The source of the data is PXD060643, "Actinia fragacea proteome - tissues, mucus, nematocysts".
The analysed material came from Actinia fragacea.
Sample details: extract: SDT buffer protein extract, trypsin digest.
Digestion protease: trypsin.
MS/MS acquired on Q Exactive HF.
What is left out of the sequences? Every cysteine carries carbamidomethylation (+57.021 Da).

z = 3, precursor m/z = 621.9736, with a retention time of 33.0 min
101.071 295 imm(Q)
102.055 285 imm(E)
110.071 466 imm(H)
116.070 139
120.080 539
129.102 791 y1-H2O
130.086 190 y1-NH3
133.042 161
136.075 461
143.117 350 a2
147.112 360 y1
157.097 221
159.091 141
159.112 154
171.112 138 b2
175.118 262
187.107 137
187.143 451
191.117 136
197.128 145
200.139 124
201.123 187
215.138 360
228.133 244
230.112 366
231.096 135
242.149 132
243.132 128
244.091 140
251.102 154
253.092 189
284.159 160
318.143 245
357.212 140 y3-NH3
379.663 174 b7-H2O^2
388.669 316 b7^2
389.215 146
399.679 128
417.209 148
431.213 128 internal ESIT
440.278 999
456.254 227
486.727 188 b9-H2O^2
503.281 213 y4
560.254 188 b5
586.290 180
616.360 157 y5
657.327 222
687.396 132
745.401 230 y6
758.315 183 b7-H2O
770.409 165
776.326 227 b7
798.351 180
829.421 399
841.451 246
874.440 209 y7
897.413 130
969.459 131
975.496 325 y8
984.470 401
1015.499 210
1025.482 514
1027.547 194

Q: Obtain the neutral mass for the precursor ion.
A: First m/z − 1.00728, then × 3: 1862.899 Da.

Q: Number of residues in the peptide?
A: A total of 16 residues.

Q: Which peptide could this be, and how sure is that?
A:
- AVHDHESITEELEQVK (confidence 99%)